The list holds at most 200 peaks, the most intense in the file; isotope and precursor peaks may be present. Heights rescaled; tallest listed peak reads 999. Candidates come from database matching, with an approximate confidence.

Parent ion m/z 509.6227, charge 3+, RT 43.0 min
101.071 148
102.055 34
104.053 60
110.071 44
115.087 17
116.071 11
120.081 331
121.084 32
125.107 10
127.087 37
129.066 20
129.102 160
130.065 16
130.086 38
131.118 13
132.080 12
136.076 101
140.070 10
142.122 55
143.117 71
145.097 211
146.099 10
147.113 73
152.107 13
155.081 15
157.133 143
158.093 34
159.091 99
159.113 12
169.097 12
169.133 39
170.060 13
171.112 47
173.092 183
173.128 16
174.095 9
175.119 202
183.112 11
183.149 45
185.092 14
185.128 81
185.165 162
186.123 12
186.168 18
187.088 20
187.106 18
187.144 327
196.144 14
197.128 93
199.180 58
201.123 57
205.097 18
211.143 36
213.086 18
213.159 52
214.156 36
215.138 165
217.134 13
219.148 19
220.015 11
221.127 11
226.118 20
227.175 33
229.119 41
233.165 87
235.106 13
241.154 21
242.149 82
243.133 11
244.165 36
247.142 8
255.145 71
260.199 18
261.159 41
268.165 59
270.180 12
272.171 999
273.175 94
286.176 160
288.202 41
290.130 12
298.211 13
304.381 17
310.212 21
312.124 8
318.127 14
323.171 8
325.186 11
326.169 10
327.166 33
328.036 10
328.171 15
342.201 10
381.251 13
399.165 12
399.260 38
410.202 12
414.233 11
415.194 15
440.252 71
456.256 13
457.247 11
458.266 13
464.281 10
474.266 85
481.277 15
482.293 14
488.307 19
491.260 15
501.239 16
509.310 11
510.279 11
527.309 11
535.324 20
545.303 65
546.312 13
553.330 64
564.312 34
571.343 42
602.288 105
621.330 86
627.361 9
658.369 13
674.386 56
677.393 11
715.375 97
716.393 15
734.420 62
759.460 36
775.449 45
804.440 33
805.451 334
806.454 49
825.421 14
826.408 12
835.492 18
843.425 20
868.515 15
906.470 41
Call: TALLTALQLTNDPR
Estimated probability: 99%
Modified residues: none; Calculated mass: 1525.8464 Da; Cleavages seen: 10 of 13; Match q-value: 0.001
Peak assignments:
101.071: Q immonium
145.097: a2
146.099: a2 isotope
155.081: b2-H2O
158.093: y1-NH3
173.092: b2
174.095: b2 isotope
175.119: y1
255.145: y2-NH3
268.165: b3-H2O
272.171: y2
273.175: y2 isotope
286.176: b3
298.211: internal ALL
381.251: b4-H2O
399.260: b4
414.233: internal TALQ
482.293: b5-H2O
501.239: y4
553.330: b6-H2O
571.343: b6
602.288: y5
715.375: y6
825.421: y7-H2O
826.408: y7-NH3
843.425: y7

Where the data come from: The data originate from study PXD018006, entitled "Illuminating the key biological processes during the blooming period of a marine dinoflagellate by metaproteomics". Biological source: Prorocentrum donghaiense. The enzyme used for digestion was trypsin. MS instrument: Q Exactive HF | fragmentation: HCD.